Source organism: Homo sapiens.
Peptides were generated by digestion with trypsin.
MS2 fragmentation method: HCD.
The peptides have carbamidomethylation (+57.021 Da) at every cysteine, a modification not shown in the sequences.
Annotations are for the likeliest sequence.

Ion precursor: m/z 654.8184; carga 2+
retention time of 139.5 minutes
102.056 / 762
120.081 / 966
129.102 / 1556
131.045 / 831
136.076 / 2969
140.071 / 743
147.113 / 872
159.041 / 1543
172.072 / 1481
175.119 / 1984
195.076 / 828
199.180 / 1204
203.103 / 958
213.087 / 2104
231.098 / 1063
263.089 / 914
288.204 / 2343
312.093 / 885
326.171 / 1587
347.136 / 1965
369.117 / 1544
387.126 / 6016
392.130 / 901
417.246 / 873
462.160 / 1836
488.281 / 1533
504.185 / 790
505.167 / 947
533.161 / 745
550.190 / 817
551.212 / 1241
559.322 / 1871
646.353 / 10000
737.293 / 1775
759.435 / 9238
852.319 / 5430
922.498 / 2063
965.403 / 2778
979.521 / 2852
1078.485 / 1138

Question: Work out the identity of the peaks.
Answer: 102.056: imm(E); 131.045: a1; 136.076: imm(Y); 159.041: b1; 172.072: internal GN; 175.119: y1; 288.204: y2; 312.093: b3-H2O; 369.117: b4-H2O; 387.126: b4; 417.246: y3; 488.281: y4; 533.161: b5-NH3; 550.190: b5; 559.322: y5; 646.353: y6; 759.435: y7; 922.498: y8; 979.521: y9

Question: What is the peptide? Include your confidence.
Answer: (carb)-DGNGYISAAELR
Probability: 90%
Alternative assignments: nothing close

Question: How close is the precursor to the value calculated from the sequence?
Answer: The calculated m/z comes out at 654.8126, for an error of +8.9 ppm.